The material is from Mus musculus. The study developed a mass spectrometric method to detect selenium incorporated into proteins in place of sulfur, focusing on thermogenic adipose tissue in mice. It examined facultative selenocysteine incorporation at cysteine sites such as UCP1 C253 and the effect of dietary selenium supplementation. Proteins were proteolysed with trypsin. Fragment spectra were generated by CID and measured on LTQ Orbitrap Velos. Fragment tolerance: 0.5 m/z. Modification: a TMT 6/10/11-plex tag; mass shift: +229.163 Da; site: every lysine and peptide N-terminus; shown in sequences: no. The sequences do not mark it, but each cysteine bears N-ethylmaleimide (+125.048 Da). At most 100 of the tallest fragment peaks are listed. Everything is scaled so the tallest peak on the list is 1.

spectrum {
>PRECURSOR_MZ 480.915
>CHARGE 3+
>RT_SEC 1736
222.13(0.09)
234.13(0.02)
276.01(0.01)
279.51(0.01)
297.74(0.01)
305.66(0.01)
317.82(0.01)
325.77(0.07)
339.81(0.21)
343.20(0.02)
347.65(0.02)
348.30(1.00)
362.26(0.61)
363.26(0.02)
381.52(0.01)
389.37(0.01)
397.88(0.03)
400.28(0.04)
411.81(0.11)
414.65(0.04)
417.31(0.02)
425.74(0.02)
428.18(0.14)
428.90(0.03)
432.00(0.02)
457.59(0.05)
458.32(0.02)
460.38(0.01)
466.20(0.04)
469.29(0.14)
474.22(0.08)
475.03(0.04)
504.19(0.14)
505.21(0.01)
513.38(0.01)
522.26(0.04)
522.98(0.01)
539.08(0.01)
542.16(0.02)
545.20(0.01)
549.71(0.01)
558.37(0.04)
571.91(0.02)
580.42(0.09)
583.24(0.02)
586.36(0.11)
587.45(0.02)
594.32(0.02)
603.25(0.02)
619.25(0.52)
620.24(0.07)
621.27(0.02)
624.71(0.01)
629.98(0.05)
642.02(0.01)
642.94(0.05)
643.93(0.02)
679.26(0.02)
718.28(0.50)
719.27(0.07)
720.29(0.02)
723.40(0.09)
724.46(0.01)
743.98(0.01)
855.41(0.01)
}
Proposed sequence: LGWHVDCTR, 0.99
Modifications: only the fixed ones
Formula: C61[13C]4H98N17[15N]O17S
Theoretical neutral mass: 1439.7183 Da
Bonds covered: 5 of 8
Neutral mass: 1439.723 Da
Residues the ladder does not order: L1-G2, C7-R9
Peak identities: 504.19 [y3], 619.25 [y4], 718.28 [y5], 428.18 [y6(2+)], 348.30 [y7(3+)], 400.28 [b2], 586.36 [b3], 723.40 [b4], 362.26 [b4(2+)], 411.81 [b5(2+)], 469.29 [b6(2+)], 558.37 [a3], 505.21 [y3 M+1], 587.45 [b3 M+1], 620.24 [y4 M+1], 719.27 [y5 M+1], 724.46 [b4 M+1]